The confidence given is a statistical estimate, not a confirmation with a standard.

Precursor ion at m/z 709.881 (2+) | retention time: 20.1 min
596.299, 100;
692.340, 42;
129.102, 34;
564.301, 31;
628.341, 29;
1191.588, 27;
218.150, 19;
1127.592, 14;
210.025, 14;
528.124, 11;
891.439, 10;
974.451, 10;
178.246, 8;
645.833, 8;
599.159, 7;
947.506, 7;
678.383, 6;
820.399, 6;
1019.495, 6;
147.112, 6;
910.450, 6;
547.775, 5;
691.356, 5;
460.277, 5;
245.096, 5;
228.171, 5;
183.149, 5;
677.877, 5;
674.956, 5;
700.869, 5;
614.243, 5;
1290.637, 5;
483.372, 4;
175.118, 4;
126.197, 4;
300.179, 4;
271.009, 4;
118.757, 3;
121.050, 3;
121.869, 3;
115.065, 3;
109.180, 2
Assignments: 147.112 y1, 218.150 y2, 460.277 y4, 947.506 y8, 547.775 y9^2, 1191.588 y10, 596.299 y10^2, 1290.637 y11, 645.833 y11^2, 228.171 b2, 129.102 y1-18, 1127.592 y10-64, 564.301 y10-64^2, 677.877 prec-64^2, 700.869 prec-18^2, 678.383 prec-64^2+i
Peptide call: KVPM(ox)TKEEIEAK
Conf.: high
PTMs: oxidation on M4
Calculated mass: 1417.7487 Da
Explained intensity: 58%
Stretches of unproven order: T5-E8, I9-E10

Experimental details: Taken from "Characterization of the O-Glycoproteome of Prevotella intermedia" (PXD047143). The sample was taken from Prevotella intermedia ATCC 25611 = DSM 20706. The sample: strain: ATCC 25611. Protease used: trypsin. Acquisition instrument: Orbitrap Fusion Lumos.